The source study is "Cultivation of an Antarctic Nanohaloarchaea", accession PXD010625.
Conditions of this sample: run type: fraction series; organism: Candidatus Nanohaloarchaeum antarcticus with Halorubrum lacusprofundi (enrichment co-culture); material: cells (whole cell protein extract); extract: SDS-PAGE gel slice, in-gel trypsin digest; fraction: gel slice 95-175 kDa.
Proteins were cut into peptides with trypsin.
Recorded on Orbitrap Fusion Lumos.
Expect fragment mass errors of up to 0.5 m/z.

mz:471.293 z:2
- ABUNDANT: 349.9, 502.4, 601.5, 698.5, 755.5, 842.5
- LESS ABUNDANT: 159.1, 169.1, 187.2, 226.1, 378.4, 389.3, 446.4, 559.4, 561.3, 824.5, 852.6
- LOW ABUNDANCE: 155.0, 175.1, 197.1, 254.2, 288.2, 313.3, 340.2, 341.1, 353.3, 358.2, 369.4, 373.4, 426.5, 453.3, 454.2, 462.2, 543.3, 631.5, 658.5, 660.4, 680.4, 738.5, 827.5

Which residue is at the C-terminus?
It is arginine (R).

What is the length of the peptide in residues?
9 residues.

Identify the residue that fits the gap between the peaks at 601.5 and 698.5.
A gap of 97.0 fits proline (P), residue mass 97.1.

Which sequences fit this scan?
VSGPVLTLR [confident]

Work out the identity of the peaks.
y1: 175.1
y2: 288.2
y3: 389.3
y4: 502.4
y5: 601.5
y6: 698.5
y6 2+: 349.9
y7: 755.5
y7 2+: 378.4
y8: 842.5
b2: 187.2
y6-H2O: 680.4
y7-NH3: 738.5
y8-H2O: 824.5
b2-H2O: 169.1
b3-H2O: 226.1
a2: 159.1

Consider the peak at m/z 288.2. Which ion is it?
Identity of m/z 288.2: y2 - the last 2 residues (LR), charge 1+.

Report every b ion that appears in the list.
b2.

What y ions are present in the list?
y1, y2, y3, y4, y5, y6, y7 and y8.